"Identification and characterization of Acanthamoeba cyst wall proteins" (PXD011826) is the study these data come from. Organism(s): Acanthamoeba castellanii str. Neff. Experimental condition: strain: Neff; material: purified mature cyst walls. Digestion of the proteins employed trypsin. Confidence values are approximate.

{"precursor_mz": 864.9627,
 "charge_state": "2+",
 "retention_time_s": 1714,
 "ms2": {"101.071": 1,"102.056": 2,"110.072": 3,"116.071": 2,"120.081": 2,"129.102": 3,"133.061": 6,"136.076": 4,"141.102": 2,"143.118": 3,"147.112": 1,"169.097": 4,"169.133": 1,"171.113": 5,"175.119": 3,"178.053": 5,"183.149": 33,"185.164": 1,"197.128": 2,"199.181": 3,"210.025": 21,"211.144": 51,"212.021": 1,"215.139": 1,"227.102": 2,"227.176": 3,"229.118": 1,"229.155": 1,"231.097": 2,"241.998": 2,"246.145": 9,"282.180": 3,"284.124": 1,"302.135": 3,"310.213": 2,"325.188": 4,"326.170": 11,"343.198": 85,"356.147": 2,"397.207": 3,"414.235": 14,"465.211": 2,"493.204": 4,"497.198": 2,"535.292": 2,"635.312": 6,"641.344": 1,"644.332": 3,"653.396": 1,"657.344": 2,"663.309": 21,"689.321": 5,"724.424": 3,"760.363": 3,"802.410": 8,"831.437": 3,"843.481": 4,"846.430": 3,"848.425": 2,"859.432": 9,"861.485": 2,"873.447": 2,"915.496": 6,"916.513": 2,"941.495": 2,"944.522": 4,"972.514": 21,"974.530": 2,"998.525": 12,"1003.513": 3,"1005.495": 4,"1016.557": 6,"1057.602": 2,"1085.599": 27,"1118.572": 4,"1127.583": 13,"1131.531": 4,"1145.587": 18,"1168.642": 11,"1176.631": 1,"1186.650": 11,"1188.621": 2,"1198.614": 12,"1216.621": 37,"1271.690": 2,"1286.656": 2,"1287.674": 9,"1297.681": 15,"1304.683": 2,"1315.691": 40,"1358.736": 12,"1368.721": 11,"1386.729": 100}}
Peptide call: VAPEEHPVILTEAPLN, probability 50%; or VAPEEHPVLLTEAPLN, probability 50%
Measured neutral mass: 1727.911 Da
Matched peaks (top candidate): 133.061 (y1), 246.145 (y2), 343.198 (y3), 414.235 (y4), 644.332 (y6), 171.113 (b2), 397.207 (b4), 663.309 (b6), 760.363 (b7), 859.432 (b8), 972.514 (b9), 1085.599 (b10), 1186.650 (b11), 1315.691 (b12), 1386.729 (b13), 229.118 (y2-NH3), 325.188 (y3-H2O), 326.170 (y3-NH3), 1168.642 (b11-H2O), 1297.681 (b12-H2O), 1368.721 (b13-H2O), 143.118 (a2), 635.312 (a6), 831.437 (a8), 944.522 (a9), 1057.602 (a10), 1358.736 (a13), 141.102 (internal AP-CO), 169.097 (internal AP), 169.133 (internal PV-CO), 183.149 (internal PL-CO), 197.128 (internal PV), 199.181 (internal IL-CO), 211.144 (internal PL), 215.139 (internal LT), 227.102 (internal PE), 227.176 (internal IL), 231.097 (internal TE), 282.180 (internal APL), 284.124 (internal TEA-H2O), 302.135 (internal TEA), 310.213 (internal PVI), 356.147 (internal PEE), 493.204 (internal PEEH), 689.321 (internal PEEHPV), 102.056 (immonium E), 110.072 (immonium H)